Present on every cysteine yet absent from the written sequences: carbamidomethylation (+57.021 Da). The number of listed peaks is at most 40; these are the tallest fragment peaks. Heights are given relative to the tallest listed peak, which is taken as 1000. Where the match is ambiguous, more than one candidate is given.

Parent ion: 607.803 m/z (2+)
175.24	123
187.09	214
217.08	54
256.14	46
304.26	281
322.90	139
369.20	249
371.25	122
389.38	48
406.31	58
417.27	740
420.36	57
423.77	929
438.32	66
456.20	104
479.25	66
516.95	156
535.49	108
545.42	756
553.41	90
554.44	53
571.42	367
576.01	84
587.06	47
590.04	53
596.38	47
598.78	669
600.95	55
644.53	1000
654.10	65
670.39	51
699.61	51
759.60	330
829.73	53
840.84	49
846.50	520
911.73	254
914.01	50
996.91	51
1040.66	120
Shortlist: {"[Gln->pyro-Glu]-QAGESDVKIER": "almost certain"}
Explained intensity: 85%; Backbone bonds with an ion: 8 of 10; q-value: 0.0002; From protein: Vacuolar-sorting protein BRO1 (BRO1, F4HXZ1); Residues: 513-523; Species: Arabidopsis thaliana
Assignments:
- y1, 175.24
- y2, 304.26
- y5^2, 322.90
- b4, 369.20
- y6-18^2, 371.25
- y3, 417.27
- y7^2, 423.77
- b5-18, 438.32
- b5, 456.20
- y9^2, 516.95
- y4, 545.42
- b6-18, 553.41
- b6, 571.42
- precursor-18^2, 598.78
- y5, 644.53
- b7, 670.39
- y6, 759.60
- y7-17, 829.73
- y7, 846.50
- b9, 911.73
- b10, 1040.66

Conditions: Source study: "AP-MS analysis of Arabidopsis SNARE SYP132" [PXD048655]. The sample comes from Arabidopsis thaliana. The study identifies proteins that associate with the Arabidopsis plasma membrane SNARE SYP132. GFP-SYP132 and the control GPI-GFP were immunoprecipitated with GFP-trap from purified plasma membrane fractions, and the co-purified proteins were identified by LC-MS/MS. Digestion of the proteins employed trypsin. Fragmentation: CID; instrument: LTQ Orbitrap Elite. Fragment m/z values are accurate only to about 0.5.